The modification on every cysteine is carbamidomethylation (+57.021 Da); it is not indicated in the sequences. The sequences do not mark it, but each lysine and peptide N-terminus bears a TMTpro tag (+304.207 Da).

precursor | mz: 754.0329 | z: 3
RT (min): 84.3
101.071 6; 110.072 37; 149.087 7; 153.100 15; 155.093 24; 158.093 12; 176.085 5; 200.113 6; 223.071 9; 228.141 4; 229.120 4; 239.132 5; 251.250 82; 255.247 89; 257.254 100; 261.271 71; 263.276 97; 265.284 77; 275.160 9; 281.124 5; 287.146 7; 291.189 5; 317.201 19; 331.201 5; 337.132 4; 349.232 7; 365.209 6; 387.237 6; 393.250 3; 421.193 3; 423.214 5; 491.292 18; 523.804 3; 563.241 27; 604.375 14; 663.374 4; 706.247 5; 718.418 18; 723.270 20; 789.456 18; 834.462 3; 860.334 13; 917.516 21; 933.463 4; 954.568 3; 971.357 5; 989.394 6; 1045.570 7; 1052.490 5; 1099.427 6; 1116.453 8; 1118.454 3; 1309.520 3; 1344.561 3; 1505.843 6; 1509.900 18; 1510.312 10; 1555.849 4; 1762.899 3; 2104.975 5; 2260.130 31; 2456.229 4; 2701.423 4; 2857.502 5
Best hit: WLNAQQVQQHCPMCR
Conf.: very strong, 99%
Elemental formula: C89[13C]7H151N29[15N]2O26S3 | Theoretical neutral mass: 2259.0784 Da | Error: -0.7 ppm | Backbone bonds with an ion: 10 of 14 | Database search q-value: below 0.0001 | Precursor neutral mass: 2259.077 Da
Assigned peaks: imm. Q at 101.07, imm. H at 110.07, y1-NH3 at 158.09, b1 at 491.29, y4 at 563.24, b2 at 604.38, y5-NH3 at 706.25, b3 at 718.42, y5 at 723.27, b4 at 789.46, y6 at 860.33, b5 at 917.52, y7-NH3 at 971.36, b6 at 1045.57, y8-NH3 at 1099.43, y8 at 1116.45

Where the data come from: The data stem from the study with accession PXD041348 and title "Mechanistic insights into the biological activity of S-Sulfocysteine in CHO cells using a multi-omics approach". Derived from Cricetulus griseus. Recorded for this sample: run type: fraction series; strain: CHO-K1 GS; material: cells; extract: tryptic peptides, high pH reversed-phase fraction; fraction: fraction 4. Digestion of the proteins employed trypsin. Acquired on timsTOF Pro.